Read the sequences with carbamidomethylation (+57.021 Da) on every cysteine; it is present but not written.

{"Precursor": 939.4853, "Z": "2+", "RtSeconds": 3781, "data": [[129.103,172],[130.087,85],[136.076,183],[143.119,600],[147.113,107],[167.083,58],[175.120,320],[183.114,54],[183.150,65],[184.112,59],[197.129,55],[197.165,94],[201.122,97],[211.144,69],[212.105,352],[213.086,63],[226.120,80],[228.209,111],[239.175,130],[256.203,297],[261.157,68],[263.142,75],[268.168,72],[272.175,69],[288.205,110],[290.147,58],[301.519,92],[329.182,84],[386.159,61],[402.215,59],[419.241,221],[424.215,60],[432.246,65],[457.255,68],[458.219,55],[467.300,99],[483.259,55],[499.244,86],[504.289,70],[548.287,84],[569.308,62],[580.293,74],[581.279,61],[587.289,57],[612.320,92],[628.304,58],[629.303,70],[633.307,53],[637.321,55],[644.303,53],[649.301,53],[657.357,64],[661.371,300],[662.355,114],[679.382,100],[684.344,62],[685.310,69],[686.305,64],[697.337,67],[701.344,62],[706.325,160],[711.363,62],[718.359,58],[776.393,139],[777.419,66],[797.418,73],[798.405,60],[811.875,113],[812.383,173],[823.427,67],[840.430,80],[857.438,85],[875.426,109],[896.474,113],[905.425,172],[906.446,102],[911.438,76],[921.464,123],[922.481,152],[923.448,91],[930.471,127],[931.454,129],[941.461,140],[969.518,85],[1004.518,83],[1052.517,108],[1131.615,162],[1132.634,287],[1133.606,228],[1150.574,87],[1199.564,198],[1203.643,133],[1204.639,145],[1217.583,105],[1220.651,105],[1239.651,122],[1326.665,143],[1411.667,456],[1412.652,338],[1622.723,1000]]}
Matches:
1. K[Methyl]IPNPDFFEDLEPFR, probability 0.90
PTMs: methylation on K1 | Elemental formula: C89H128N20O25 | Precursor error: +10.7 ppm | Matched intensity: 38% | Backbone bonds with an ion: 10 of 14 | Precursor neutral mass: 1876.956 Da | Order not fixed by the main ion series: K1-I2, P3-N4, P5-D6, P13-F14
Identified fragments:
* 175.120 = y1
* 228.209 = a2
* 239.175 = b2-NH3
* 256.203 = b2
* 402.215 = y3-NH3
* 419.241 = y3
* 467.300 = b4
* 548.287 = y4
* 649.301 = y10-NH3^2
* 661.371 = y5
* 662.355 = b6-NH3
* 679.382 = b6
* 697.337 = y11-H2O^2
* 706.325 = y11^2
* 776.393 = y6
* 811.875 = y13^2
* 812.383 = y13^2 iso1
* 905.425 = y7
* 930.471 = precursor-H2O^2
* 1052.517 = y8
* 1199.564 = y9
* 1217.583 = b10
* 1411.667 = y11
* 1622.723 = y13

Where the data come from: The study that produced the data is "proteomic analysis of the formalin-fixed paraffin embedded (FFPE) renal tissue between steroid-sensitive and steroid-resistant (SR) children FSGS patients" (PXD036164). Material from Homo sapiens was analysed. Experimental condition: material: kidney biopsy, formalin-fixed paraffin-embedded; clinical group: focal segmental glomerulosclerosis (children). Protease used: trypsin. Instrument and fragmentation method: Q Exactive HF, HCD.